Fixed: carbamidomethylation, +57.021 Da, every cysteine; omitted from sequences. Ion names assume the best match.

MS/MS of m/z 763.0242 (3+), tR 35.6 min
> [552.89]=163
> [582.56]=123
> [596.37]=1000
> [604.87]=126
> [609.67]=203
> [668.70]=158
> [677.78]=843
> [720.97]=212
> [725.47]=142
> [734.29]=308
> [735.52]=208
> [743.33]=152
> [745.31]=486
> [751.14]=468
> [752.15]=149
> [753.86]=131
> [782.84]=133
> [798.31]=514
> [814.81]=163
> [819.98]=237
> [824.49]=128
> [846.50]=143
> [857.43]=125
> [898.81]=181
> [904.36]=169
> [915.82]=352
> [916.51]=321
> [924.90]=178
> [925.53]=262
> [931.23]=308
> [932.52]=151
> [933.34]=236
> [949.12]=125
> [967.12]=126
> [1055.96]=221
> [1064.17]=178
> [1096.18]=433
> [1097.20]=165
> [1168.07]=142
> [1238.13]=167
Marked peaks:
y9 2+ 552.89
y10 2+ 596.37
y11-H2O 2+ 668.70
y11 2+ 677.78
y12 2+ 734.29
b7 819.98
y15-H2O 2+ 904.36
b8 933.34
b9 1096.18
b9 isotope 1097.20
Best candidate: ISFNDQDIYSPQM[+15.9949]DTVELR
Match confidence: 60%

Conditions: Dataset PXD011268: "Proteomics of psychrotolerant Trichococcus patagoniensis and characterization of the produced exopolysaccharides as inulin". The biological material was derived from Trichococcus patagoniensis. Recorded for this sample: strain: DSM 18806T; material: cells; treatment: growth at 30 °C; extract: French press lysate, in-gel tryptic digest; fraction: gel slice c. The proteins underwent trypsin digestion. Run on LTQ Orbitrap, fragmented with CID. Fragment m/z values are accurate only to about 0.5.